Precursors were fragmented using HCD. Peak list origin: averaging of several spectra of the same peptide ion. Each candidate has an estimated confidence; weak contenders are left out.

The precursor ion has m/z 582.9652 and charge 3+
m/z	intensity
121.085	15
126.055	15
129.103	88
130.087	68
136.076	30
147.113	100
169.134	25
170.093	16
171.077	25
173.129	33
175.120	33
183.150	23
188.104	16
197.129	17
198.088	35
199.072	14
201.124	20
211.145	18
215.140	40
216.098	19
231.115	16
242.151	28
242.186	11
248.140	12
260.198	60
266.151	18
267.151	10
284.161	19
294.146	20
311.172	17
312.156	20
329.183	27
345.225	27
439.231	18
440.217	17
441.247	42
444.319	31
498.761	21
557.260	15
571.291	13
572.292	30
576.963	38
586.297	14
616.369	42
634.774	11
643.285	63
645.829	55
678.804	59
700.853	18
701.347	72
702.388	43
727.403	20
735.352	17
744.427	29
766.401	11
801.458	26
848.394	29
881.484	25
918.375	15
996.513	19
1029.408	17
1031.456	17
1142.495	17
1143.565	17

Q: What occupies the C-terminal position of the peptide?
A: K (lysine).

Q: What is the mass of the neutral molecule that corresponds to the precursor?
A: Taking the proton mass 1.00728 off the m/z and then multiplying by 3 gives 1745.874 Da.

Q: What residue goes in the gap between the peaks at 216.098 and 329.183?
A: Gap 113.085: leucine or isoleucine (L/I), residue mass 113.084.

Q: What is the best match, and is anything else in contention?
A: {"QSIQFFDHQGDALLK": "99%"}

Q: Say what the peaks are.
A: 129.103 y1-H2O | 130.087 y1-NH3 | 147.113 y1 | 173.129 SI-CO internal | 188.104 a2 | 198.088 b2-H2O | 199.072 b2-NH3 | 201.124 SI internal | 216.098 b2 | 242.151 IQ internal | 242.186 y2-H2O | 260.198 y2 | 311.172 b3-H2O | 312.156 b3-NH3 | 329.183 b3 | 439.231 b4-H2O | 440.217 b4-NH3 | 441.247 y8 2+ | 444.319 y4 | 498.761 y9 2+ | 557.260 b9-H2O 2+ | 572.292 y10 2+ | 576.963 p-H2O 3+ | 586.297 b5-H2O | 616.369 y6 | 643.285 b11-H2O 2+ | 645.829 y11 2+ | 678.804 b12-H2O 2+ | 700.853 y12-H2O 2+ | 701.347 y12-NH3 2+ | 727.403 y7-NH3 | 735.352 b13-H2O 2+ | 744.427 y7 | 766.401 y13 2+ | 848.394 b7-H2O | 881.484 y8 | 996.513 y9